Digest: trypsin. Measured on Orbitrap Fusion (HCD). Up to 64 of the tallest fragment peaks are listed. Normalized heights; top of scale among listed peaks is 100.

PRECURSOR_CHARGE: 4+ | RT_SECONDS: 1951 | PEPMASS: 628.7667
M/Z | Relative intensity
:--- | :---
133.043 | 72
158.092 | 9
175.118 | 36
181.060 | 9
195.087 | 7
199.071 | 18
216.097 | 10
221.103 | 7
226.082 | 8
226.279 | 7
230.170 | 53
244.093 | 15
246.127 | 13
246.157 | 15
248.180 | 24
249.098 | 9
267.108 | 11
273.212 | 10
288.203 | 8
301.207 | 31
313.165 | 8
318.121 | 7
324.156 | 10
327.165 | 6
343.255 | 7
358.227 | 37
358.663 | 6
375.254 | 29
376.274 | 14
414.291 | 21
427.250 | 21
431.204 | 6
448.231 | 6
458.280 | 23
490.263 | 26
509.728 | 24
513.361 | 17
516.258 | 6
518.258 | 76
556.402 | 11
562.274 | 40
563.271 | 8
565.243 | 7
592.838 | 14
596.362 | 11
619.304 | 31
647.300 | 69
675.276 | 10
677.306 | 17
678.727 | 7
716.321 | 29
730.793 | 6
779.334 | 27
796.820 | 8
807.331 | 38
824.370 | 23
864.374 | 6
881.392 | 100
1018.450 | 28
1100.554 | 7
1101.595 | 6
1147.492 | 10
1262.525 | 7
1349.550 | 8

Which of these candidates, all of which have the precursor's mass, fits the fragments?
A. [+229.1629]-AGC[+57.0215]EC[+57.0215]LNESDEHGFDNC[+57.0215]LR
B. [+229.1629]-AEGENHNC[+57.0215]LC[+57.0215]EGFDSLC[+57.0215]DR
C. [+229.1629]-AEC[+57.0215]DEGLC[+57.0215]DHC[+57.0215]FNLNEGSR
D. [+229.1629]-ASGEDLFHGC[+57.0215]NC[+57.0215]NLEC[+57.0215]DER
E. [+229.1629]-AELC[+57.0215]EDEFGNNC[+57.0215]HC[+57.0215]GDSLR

A ([+229.1629]-AGC[+57.0215]EC[+57.0215]LNESDEHGFDNC[+57.0215]LR).

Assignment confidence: secure
Fragment assignments:
133.043	imm(C(cam))
158.092	y1-NH3
175.118	y1
195.087	HG internal
216.097	NE-CO internal
226.082	NE-H2O internal
230.170	whole tag
244.093	NE internal
249.098	EH-H2O internal
267.108	EH internal
273.212	a1
288.203	y2
301.207	b1
358.227	b2
431.204	y3-NH3
448.231	y3
490.263	a3
509.728	y8++
518.258	b3
562.274	y4
565.243	y9-H2O++
619.304	a4
647.300	b4
675.276	y11++
677.306	y5
730.793	y12-H2O++
779.334	a5
796.820	y13++
807.331	b5
824.370	y6
881.392	y7
1018.450	y8
1147.492	y9
1262.525	y10
1349.550	y11